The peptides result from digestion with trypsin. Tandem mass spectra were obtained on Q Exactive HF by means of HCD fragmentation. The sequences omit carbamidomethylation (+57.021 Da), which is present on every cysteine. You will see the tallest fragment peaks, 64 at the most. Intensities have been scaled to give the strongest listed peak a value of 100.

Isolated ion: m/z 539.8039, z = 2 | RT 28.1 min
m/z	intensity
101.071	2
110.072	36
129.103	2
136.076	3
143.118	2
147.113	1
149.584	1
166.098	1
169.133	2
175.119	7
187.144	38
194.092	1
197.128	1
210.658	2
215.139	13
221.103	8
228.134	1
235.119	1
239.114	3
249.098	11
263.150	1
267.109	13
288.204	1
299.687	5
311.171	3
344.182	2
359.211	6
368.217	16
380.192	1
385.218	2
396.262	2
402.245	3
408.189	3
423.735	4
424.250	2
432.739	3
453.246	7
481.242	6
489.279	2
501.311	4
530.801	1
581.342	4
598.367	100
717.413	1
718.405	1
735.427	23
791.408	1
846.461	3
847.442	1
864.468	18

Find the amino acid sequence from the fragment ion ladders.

Precursor m/z 539.8039 at 2+ works out to 1077.593 Da neutral mass.

y-ion ladder, read starting at the C-terminus, from H2O plus a proton (19.018):
y1 175.119: +156.101 = R
y2 288.204: +113.085 = L/I
y3 402.245: +114.041 = N
y4 501.311: +99.066 = V
y5 598.367: +97.056 = P
y6 735.427: +137.060 = H
y7 864.468: +129.041 = E
End of the y ladder to MH+: 214.13 = maybe L/I + T; order not shown

b series, read from the N-terminus, beginning at a proton (1.007):
b2 215.139: +214.132 = maybe L/I + T; order not shown
b3 344.182: +129.043 = E
b4 481.242: +137.060 = H
b? 791.408: +310.166 = a gap, left open
What remains between the final b ion and the whole peptide (MH+, less water)? 269.18 = maybe L/I + R; order not shown

From these steps alone: [214.132 Da]EHPVNLR. L is written for L/I.

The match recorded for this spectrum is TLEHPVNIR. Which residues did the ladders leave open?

214.132 = TL (calculated 214.132)
The whole peptide comes to 1077.593 Da, against 1077.593 measured.

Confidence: 0.99
Peak labels: y(1) (175.119), y(2) (288.204), y(3) (402.245), y(4) (501.311), y(5) (598.367), y(5)^2+ (299.687), y(6) (735.427), y(6)^2+ (368.217), y(7) (864.468), y(7)^2+ (432.739), y(8)^2+ (489.279), b(2) (215.139), b(3) (344.182), b(4) (481.242), b(7) (791.408), y(3)-17 (385.218), y(5)-17 (581.342), y(6)-17 (718.405), y(7)-18 (846.461), y(7)-17 (847.442), y(7)-18^2+ (423.735), b(2)-18 (197.128), a(2) (187.144), a(4) (453.246), prec-18^2+ (530.801), int(NI) (228.134), int(HP) (235.119), int(EH-28) (239.114), int(EH-18) (249.098), int(EH) (267.109), int(PVN) (311.171), int(LEH) (380.192), imm H (110.072)